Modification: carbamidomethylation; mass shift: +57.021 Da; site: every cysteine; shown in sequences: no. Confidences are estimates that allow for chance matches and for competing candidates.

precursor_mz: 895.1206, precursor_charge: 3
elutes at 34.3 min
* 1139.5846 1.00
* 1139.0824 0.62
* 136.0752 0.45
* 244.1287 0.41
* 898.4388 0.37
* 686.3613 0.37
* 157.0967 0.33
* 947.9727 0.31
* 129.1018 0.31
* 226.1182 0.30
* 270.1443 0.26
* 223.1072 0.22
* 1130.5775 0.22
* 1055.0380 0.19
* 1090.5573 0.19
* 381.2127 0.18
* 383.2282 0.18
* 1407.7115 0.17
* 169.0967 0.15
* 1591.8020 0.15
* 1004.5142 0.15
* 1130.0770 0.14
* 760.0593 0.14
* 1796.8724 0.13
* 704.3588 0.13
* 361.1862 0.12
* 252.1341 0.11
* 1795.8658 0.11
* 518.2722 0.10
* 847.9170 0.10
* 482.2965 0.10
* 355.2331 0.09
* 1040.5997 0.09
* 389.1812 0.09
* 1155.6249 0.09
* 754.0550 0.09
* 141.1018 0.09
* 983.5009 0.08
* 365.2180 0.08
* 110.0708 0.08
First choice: GVSYPATLVTTADHDDRVVPAHSFK - 98%
Modified residues: none; Formula: C119H183N33O38; Calculated monoisotopic mass: 2682.3402 Da; Mass error: -0.1 ppm; Share of listed intensity explained: 86%; Cleavages seen: 14 of 24; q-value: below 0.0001; Measured neutral mass: 2682.340 Da; Order taken from the database: G1-V2, P5-A6, T11-D13, H14-D15, R17-V19, P20-A21, S23-K25
Assignments: 110.0708 = immonium H; 129.1018 = a2; 136.0752 = immonium Y; 141.1018 = int PA-CO; 157.0967 = b2; 169.0967 = int PA; 226.1182 = b3-H2O; 244.1287 = b3; 252.1341 = int PAT-H2O; 270.1443 = int PAT; 381.2127 = y3; 383.2282 = int PATL; 389.1812 = b4-H2O; 482.2965 = int PATLV; 518.2722 = y4; 686.3613 = y6; 704.3588 = y12^2+; 847.9170 = y15^2+; 898.4388 = y16^2+; 947.9727 = y17^2+; 1004.5142 = y18^2+; 1040.5997 = y9; 1055.0380 = y19^2+; 1130.0770 = y21-H2O^2+; 1130.5775 = y21-NH3^2+; 1139.0824 = y21^2+; 1139.5846 = y21^2+ M+1; 1155.6249 = y10; 1407.7115 = y12; 1795.8658 = y16; 1796.8724 = y16 M+1

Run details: Species sampled: Prevotella intermedia ATCC 25611 = DSM 20706. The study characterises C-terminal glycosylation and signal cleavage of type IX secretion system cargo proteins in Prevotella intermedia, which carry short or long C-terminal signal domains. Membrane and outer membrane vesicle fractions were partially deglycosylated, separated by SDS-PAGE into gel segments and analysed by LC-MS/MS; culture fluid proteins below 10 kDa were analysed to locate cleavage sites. Sample conditions: strain: ATCC 25611; medium: brain-heart infusion and tryptic soy broth with hemin, vitamin K and cysteine; time: 24 h growth. Proteins were subjected to digestion with trypsin. Measured on Orbitrap Fusion Lumos.